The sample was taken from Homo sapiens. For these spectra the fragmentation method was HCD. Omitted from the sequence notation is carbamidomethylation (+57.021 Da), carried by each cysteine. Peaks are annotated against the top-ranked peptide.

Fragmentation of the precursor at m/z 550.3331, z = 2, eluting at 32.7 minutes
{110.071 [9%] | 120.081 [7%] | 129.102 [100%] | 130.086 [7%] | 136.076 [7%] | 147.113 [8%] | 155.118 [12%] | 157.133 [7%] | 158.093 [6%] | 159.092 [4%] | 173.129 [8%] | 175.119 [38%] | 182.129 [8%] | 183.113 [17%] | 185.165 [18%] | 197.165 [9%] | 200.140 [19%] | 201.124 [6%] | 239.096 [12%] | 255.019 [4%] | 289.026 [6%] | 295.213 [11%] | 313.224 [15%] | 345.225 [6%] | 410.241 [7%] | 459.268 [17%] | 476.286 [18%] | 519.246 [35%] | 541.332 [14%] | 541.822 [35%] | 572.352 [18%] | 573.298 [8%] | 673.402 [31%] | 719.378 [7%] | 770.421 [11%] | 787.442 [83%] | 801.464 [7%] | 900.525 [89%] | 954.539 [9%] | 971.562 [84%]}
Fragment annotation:
175.119 y1
345.225 y3
459.268 y4
572.352 y5
673.402 y6
787.442 y7
900.525 y8
971.562 y9
200.140 b2
313.224 b3
158.093 y1-NH3
770.421 y7-NH3
954.539 y9-NH3
182.129 b2-H2O
183.113 b2-NH3
295.213 b3-H2O
410.241 b4-NH3
541.332 p-H2O(2+)
541.822 p-NH3(2+)
Candidate sequences:
1. KAINTLNGLR [99%]
Modified residues: none; Elemental formula: C47H86N16O14; Calculated monoisotopic mass: 1098.6509 Da; Error: +0.6 ppm; Bond coverage: 8 of 9; Measured neutral mass: 1098.652 Da